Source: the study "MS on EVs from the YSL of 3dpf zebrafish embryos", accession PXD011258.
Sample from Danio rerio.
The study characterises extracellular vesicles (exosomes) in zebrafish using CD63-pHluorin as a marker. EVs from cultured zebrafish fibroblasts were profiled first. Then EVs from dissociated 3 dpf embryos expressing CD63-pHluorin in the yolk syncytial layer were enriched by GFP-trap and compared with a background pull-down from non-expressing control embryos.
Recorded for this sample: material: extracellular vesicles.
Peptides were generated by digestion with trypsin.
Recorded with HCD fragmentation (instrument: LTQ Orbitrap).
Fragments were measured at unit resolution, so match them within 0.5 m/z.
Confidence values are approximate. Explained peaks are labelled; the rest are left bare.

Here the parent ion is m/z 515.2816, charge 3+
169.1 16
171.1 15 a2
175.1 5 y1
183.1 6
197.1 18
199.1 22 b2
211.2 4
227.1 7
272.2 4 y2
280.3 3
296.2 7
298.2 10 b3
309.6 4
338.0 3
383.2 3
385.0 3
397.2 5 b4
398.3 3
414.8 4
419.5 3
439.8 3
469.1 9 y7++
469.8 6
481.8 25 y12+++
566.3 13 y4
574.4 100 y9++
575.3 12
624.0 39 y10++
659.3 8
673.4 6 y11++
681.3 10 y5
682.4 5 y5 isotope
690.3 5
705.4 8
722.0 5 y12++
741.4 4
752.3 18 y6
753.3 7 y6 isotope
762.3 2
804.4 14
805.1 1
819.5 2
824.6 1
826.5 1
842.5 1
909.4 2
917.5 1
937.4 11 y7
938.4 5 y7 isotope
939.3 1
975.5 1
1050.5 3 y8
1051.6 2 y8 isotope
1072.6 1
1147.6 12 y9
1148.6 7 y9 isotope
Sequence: TPVVPIK[+57.0215]ADYMPR
Conf.: 90%
Alternatives: none
Formula: C70H114N18O19S
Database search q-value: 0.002